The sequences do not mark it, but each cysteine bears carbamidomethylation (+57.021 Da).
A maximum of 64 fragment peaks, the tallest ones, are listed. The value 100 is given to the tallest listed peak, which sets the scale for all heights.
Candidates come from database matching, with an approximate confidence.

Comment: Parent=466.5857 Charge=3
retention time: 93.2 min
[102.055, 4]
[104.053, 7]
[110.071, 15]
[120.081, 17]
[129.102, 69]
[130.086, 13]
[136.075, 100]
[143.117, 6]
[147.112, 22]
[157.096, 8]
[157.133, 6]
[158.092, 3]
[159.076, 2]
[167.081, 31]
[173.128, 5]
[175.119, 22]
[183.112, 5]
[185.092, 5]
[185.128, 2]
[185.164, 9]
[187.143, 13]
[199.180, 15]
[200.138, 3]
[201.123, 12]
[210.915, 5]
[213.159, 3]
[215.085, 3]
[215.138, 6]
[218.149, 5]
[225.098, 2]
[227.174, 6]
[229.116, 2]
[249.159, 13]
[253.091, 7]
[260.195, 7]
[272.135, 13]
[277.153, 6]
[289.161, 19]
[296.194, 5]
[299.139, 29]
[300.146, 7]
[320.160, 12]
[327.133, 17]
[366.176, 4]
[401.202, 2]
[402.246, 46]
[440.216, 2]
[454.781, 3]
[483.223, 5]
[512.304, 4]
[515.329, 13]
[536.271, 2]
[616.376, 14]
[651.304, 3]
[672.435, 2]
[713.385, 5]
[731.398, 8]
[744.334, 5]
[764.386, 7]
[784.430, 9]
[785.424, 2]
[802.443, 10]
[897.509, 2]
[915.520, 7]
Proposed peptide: GVYYIADTLINR
Assignment confidence: 0.99
Monoisotopic mass: 1396.7351 Da
Mass error: +0.1 ppm
Intensity explained: 67%
Cleavages seen: 10 of 11
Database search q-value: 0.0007
Order not fixed by the main ion series: G1-V2
Peak labels: 129.102 = a2 | 136.075 = Imm-Y | 157.096 = b2 | 157.133 = IA-CO internal | 158.092 = y1-NH3 | 175.119 = y1 | 185.128 = IA internal | 187.143 = TL-CO internal | 199.180 = LI-CO internal | 215.138 = TL internal | 227.174 = LI internal | 249.159 = YI-CO internal | 272.135 = y2-NH3 | 277.153 = YI internal | 289.161 = y2 | 299.139 = YY-CO internal | 320.160 = b3 | 327.133 = YY internal | 401.202 = IADT internal | 402.246 = y3 | 440.216 = YYI internal | 483.223 = b4 | 515.329 = y4 | 616.376 = y5 | 731.398 = y6 | 784.430 = y7-H2O | 802.443 = y7 | 897.509 = y8-H2O | 915.520 = y8

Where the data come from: The sample: organism: human gut metagenome; material: feces. enzyme=trypsin. Measured on Q Exactive HF.